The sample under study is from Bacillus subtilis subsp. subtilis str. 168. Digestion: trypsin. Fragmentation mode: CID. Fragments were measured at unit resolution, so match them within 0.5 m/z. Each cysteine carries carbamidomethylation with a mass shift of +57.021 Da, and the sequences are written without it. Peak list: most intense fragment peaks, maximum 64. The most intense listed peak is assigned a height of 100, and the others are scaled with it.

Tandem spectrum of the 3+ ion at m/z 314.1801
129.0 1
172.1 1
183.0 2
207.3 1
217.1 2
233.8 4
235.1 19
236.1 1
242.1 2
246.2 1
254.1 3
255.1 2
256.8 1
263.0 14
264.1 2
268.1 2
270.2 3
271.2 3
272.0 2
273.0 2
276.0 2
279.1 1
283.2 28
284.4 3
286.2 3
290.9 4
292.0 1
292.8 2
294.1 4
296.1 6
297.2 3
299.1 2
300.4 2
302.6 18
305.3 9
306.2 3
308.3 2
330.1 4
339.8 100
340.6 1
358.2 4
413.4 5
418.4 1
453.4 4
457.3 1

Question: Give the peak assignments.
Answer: 339.8 -> y5²⁺; 283.2 -> y4²⁺; 235.1 -> a2; 263.0 -> b2; 413.4 -> y6²⁺; 358.2 -> b3-H2O

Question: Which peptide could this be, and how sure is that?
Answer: {"DFIVRYK": "good, 95%"}

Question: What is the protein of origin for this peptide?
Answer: Isoleucine--tRNA ligase (ileS, Q45477), residues 75 to 81.

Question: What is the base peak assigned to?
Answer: The ion y5²⁺ gives the peak at m/z 339.8; it corresponds to the last 5 residues (IVRYK), charge 2+.

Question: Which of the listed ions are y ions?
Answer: y4, y5 and y6.

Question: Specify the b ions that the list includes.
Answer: b2.